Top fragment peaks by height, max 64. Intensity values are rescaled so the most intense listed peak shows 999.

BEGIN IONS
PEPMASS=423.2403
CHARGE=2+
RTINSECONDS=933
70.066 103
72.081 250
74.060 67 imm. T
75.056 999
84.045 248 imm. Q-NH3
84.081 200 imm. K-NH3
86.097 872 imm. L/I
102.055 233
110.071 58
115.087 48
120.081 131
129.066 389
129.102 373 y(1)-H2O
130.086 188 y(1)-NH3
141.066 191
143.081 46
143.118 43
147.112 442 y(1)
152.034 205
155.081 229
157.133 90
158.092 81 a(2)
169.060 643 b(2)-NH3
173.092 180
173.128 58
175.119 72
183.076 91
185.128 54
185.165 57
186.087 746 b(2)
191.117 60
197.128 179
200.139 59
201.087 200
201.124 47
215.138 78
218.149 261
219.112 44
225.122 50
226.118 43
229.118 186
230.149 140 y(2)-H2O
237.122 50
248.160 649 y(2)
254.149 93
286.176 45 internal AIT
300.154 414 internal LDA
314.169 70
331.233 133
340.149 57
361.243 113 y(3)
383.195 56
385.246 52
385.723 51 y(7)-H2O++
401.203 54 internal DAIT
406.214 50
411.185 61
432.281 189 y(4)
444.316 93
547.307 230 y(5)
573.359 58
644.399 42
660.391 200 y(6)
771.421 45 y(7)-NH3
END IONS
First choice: GQLDAITK [possible] / GQLDALTK [possible]
Neutral mass: 844.466 Da
Probable co-eluting peptide: EAAEILAK/2 at m/z 422.74, with b(2) 201.087, y(2) 218.149, y(3) 331.233, y(4) 444.316, y(5) 573.359, y(6) 644.399

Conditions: The protease used was trypsin. Fragmentation type: HCD.